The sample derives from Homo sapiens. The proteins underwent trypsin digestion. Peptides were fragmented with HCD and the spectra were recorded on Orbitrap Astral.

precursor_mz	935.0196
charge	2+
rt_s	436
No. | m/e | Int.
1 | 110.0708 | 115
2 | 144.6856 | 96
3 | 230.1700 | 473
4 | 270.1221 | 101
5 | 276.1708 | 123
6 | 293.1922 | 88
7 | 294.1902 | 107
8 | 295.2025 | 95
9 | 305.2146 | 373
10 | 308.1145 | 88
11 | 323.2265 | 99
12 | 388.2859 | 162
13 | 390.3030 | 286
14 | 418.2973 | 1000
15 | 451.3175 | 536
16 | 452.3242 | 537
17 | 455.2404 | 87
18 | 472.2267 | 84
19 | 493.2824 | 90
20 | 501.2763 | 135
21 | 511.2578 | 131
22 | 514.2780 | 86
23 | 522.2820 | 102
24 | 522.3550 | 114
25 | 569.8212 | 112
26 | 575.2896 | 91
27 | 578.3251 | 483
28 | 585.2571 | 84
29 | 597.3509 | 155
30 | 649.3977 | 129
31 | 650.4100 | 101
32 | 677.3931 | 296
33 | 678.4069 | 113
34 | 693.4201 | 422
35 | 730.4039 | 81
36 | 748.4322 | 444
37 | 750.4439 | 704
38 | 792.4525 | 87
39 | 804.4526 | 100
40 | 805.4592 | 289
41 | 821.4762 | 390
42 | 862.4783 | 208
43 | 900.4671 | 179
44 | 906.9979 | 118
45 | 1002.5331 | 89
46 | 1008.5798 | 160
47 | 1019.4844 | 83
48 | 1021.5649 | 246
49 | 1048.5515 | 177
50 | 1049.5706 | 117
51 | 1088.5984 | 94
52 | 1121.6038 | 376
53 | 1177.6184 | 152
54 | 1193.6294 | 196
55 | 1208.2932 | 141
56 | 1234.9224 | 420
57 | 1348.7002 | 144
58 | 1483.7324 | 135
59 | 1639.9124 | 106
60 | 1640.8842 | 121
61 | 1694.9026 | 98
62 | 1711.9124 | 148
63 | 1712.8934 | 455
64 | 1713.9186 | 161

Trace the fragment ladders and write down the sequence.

The precursor at m/z 935.0196, charge 2+, has a neutral mass of 1868.025 Da.

Take water plus a proton (19.018) as the start and read the y series from the C-terminus:
y1 451.3175: +432.2997 = K(+304.21)
y2 522.3550: +71.0375 = A
y4 693.4201: +171.0651 = a gap that fits G + N (order open)
y5 750.4439: +57.0238 = G
y6 821.4762: +71.0323 = A
y ion 1121.6038: +300.1276 = a gap that fits H + Y, or N + W (order open)
Going from the last y ion to the whole peptide (MH+): 747.43 = an open gap

b ladder as read from the N-terminus, with a proton (1.007) as the base:
b1 418.2973: +417.2900 = L/I with the terminal +304.21
b2 578.3251: +160.0278 = C(+57.02)
b3 677.3931: +99.0680 = V
b4 748.4322: +71.0391 = A
b5 805.4592: +57.0270 = G
b6 862.4783: +57.0191 = G
b7 1048.5515: +186.0732 = W

Result: (+304.21)-LC(+57.02)VAGGWAG(171.0651 Da)AK(+304.21), incomplete where a mass is shown. Read L as L or I.

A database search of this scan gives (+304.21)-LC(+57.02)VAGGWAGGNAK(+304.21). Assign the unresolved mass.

The gap of 171.0651 is GN, calculated 171.064.
Calculated mass 1868.022 Da; observed 1868.025 Da.

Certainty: 99%
Fragment annotation: 305.2146 (cleaved tag); 390.3030 (a1); 418.2973 (b1); 451.3175 (y1); 522.3550 (y2); 578.3251 (b2); 649.3977 (a3); 677.3931 (b3); 693.4201 (y4); 748.4322 (b4); 750.4439 (y5); 804.4526 (y6-NH3); 805.4592 (b5); 821.4762 (y6); 862.4783 (b6); 1048.5515 (b7); 1121.6038 (y9)